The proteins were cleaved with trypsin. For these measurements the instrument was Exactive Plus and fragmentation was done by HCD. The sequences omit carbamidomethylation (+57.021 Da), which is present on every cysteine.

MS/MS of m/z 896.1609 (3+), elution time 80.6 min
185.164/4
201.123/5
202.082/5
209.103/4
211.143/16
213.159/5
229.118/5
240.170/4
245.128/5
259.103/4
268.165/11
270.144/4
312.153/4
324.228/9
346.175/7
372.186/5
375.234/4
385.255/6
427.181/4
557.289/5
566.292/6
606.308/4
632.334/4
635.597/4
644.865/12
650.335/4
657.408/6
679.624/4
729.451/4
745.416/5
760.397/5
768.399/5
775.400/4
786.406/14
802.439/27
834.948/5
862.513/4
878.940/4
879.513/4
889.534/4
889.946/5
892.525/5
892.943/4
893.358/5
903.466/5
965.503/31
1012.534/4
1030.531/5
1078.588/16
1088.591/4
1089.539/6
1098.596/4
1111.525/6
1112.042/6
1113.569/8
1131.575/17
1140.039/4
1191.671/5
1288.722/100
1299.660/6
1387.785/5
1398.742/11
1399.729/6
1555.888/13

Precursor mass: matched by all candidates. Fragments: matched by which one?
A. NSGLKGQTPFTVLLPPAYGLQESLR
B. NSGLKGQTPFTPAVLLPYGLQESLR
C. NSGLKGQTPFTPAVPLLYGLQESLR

Which one? C, NSGLKGQTPFTPAVPLLYGLQESLR. b and y ions that find a matching peak: 13 for A, 19 for B and 21 for C.

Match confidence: 99%
Identified fragments: 201.123 SL internal, 202.082 b2, 211.143 PL internal, 245.128 PF internal, 259.103 b3, 268.165 PAV internal, 270.144 TPA internal, 324.228 PLL internal, 346.175 TPF internal, 372.186 b4, 375.234 y3, 557.289 b11-H2O^2+, 566.292 b11^2+, 606.308 b12-NH3^2+, 632.334 y5, 644.865 y11^2+, 650.335 b13^2+, 745.416 y6, 768.399 b8-H2O, 786.406 b8, 802.439 y7, 965.503 y8, 1030.531 b10, 1078.588 y9, 1113.569 b11-H2O, 1131.575 b11, 1191.671 y10, 1288.722 y11, 1299.660 b13, 1387.785 y12, 1398.742 b14, 1555.888 y14